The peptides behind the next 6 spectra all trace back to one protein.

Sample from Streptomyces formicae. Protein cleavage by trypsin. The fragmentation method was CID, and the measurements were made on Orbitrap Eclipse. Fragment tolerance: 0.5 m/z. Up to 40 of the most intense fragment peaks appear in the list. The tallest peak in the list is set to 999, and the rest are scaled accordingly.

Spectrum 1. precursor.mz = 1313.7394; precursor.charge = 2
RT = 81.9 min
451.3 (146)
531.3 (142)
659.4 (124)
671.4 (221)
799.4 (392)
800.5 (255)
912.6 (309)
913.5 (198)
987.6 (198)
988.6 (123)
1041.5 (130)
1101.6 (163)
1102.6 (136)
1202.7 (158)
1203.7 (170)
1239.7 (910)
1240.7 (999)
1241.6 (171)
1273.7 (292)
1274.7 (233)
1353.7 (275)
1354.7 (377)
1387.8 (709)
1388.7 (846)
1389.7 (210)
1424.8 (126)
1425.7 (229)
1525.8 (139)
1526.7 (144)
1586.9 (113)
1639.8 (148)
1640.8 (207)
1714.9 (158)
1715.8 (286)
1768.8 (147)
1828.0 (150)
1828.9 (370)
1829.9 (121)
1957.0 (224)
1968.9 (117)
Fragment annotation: 1239.7 (y9), 1387.8 (b11), 799.4 (y5), 912.6 (y6), 1273.7 (b10), 1353.7 (y10), 800.5 (y5 M+1), 1274.7 (b10 M+1), 671.4 (y3), 913.5 (y6 M+1), 987.6 (b7), 1101.6 (b8), 1202.7 (b9), 1714.9 (b14), 1828.0 (b15), 1639.8 (y13), 451.3 (y1), 1526.7 (y12 M+1), 531.3 (b2), 1525.8 (y12), 1102.6 (b8 M+1), 1041.5 (y7), 1424.8 (y11), 659.4 (b4), 988.6 (b7 M+1)
Call: [+304.2071]-LIGASLQNTANPTELGAGYK[+304.2071], 0.99

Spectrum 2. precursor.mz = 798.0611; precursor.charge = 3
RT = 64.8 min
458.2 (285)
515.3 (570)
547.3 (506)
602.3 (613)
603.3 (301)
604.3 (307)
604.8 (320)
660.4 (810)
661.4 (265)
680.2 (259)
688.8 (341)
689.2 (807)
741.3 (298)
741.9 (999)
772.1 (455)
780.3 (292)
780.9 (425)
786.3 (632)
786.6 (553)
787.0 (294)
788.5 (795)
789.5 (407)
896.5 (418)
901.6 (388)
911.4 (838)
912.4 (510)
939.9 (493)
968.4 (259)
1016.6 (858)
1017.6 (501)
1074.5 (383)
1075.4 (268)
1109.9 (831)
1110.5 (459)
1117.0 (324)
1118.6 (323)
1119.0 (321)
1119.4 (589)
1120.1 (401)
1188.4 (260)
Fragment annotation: 1016.6 (b6 or b16++), 911.4 (y9), 1109.9 (b18++), 660.4 (b3), 689.2 (y13++), 788.5 (b4), 602.3 (y6), 515.3 (y5), 912.4 (y9 M+1), 547.3 (b2), 939.9 (b14++), 789.5 (b4 M+1), 901.6 (b5), 1074.5 (y10), 603.3 (y6 M+1), 741.3 (b10++), 458.2 (y4), 1075.4 (y10 M+1), 661.4 (b3 M+1), 1188.4 (y11), 680.2 (y13-NH3++ or y13-H2O++), 968.4 (b15++)
Call: [+304.2071]-ELIQIDTSNYGDHSGPGER, 0.99

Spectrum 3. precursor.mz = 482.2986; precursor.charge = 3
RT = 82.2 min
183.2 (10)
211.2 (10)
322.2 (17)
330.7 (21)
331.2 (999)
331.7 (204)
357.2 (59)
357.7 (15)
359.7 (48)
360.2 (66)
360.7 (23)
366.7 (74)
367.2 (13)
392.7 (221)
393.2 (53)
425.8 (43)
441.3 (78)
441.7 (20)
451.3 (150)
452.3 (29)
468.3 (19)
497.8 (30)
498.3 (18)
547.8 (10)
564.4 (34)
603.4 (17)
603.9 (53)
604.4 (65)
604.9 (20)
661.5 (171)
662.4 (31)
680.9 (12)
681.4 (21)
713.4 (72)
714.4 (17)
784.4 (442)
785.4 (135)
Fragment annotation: 331.2 (y3++), 784.4 (b5), 392.7 (b5++), 661.5 (y3), 451.3 (y1), 785.4 (b5 M+1), 441.3 (b6++), 366.7 (y4++), 713.4 (b4), 357.2 (b4++), 564.4 (y2), 662.4 (y3 M+1), 497.8 (b7++), 452.3 (y1 M+1), 714.4 (b4 M+1)
Call: [+304.2071]-GFGFAPLK[+304.2071], 0.99

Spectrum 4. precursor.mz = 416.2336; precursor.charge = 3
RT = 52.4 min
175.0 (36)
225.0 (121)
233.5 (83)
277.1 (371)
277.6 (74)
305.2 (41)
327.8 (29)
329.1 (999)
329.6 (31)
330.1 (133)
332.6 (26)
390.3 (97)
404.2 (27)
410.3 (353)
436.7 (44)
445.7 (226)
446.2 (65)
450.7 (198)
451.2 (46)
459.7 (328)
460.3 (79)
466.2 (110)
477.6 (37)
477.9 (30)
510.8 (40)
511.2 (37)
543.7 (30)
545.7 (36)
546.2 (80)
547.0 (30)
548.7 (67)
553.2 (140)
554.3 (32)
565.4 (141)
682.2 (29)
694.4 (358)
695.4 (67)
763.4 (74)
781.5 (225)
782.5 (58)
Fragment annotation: 329.1 (y3), 277.1 (y5++), 694.4 (b3), 410.3 (prec-H2O+++), 459.7 (b5++), 781.5 (b4), 450.7 (b5-H2O++), 565.4 (b2), 553.2 (y5), 466.2 (y4), 390.3 (a1), 233.5 (y4++), 763.4 (b4-H2O), 695.4 (b3 M+1), 782.5 (b4 M+1), 175.0 (y1), 554.3 (y5 M+1)
Call: [+304.2071]-IFESHPGR, 0.99

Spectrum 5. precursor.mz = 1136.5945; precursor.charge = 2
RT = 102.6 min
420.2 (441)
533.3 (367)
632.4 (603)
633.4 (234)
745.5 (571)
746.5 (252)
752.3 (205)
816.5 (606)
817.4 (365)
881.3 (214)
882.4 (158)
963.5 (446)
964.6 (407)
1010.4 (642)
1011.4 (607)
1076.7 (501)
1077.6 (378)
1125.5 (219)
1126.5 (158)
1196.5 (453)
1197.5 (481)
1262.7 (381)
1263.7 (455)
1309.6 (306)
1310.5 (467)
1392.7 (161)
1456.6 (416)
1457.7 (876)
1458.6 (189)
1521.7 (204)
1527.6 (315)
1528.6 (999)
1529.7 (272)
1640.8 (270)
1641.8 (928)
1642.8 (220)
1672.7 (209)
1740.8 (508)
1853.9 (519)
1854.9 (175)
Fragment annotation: 1010.4 (y10), 816.5 (b5), 632.4 (b3), 745.5 (b4), 1076.7 (b7), 1196.5 (y12), 963.5 (b6), 420.2 (b1), 1456.6 (y14), 1262.7 (b9), 1077.6 (b7 M+1), 533.3 (b2), 817.4 (b5 M+1), 1527.6 (y15), 1309.6 (y13), 1640.8 (y16), 746.5 (b4 M+1), 633.4 (b3 M+1), 1125.5 (y11), 881.3 (y9), 752.3 (y8), 1126.5 (y11 M+1)
Call: [+304.2071]-DIVLAFLADEEAGGTYGAR, 0.99

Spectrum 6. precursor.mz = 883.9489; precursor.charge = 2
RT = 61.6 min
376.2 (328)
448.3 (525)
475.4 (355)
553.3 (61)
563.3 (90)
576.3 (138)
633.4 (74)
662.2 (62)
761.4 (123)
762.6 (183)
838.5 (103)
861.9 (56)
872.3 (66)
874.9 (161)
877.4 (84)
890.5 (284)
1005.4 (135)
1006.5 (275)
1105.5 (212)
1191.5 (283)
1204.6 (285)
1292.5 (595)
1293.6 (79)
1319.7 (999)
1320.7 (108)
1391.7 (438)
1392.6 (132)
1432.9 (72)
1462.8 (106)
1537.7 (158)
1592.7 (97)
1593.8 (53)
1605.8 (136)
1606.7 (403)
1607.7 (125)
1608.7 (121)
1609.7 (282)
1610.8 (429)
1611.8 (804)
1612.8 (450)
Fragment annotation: 1319.7 (b10), 1292.5 (y11), 448.3 (y3), 1391.7 (y12), 475.4 (b2), 376.2 (b1), 1204.6 (b9), 890.5 (y7), 1191.5 (y10), 1006.5 (b7), 1105.5 (b8), 762.6 (b5), 874.9 (prec-H2O++), 576.3 (b3), 1005.4 (y8), 1392.6 (y12 M+1), 761.4 (y6), 1320.7 (b10 M+1), 1592.7 (b12), 563.3 (y4), 877.4 (b6), 1293.6 (y11 M+1), 633.4 (b4), 1432.9 (b11), 872.3 (y7-H2O), 662.2 (y5), 1593.8 (b12 M+1)
Call: [+304.2071]-AVTGEDEVVDLC[+57.0215]R, 0.99

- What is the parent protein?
  Acetylornithine deacetylase/Succinyl-diaminopimelate desuccinylase-related deacylase (KY5_1509c, A0A291Q4V6).

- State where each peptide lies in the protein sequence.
  AVTGEDEVVDLCR (9-21), ELIQIDTSNYGDHSGPGER (22-40), IFESHPGR (59-66), DIVLAFLADEEAGGTYGAR (145-163), LIGASLQNTANPTELGAGYK (285-304), GFGFAPLK (397-404).

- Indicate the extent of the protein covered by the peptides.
  Residue count: 87 covered of 441 total (20%).